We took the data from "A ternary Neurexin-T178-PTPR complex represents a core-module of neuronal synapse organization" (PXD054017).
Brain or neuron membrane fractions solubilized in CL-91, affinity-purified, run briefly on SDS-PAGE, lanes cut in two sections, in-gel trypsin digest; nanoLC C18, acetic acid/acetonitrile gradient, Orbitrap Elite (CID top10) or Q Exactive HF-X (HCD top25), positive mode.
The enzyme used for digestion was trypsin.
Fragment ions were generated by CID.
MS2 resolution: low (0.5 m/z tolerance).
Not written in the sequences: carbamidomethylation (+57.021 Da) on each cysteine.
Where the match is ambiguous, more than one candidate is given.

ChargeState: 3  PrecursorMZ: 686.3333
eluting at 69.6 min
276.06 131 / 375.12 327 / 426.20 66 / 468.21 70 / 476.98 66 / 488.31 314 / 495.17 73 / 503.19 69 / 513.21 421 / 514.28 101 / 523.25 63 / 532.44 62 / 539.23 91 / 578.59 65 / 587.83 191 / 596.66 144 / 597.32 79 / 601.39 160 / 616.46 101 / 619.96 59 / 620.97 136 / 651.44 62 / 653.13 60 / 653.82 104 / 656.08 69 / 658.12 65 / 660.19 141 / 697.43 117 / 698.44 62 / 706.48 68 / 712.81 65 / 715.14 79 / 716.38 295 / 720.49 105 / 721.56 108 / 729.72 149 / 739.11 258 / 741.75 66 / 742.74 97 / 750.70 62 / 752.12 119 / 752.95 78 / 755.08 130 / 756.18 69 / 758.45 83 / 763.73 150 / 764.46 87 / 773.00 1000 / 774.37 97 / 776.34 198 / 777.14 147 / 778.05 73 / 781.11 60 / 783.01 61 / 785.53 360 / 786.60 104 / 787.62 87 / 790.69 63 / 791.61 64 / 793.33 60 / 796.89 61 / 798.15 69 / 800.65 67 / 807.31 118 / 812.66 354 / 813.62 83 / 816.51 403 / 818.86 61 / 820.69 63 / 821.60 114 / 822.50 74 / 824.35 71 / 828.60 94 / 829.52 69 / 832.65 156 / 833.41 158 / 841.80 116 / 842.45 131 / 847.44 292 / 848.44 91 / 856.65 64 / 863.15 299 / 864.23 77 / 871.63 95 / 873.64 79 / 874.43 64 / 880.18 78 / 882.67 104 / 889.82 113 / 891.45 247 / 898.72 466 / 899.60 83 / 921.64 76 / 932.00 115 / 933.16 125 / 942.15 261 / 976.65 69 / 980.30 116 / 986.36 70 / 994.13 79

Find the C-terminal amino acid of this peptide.
Arginine, R.

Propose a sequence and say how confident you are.
(pyro)-QSLNSPSPGETEMDLLVTR
Chance of being right: 99%

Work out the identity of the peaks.
y2 = 276.06, y3 = 375.12, y4 = 488.31, b5-H2O = 495.17, b5 = 513.21, b5 13C = 514.28, y9 2+ = 539.23, y5 = 601.39, y6 = 716.38, y14 2+ = 773.00, b8-H2O or b15-H2O 2+ = 776.34, b15 2+ = 785.53, y15 2+ = 816.51, b16 2+ = 841.80, y7 = 847.44, y7 13C = 848.44, b17 2+ = 891.45, b18 2+ = 942.15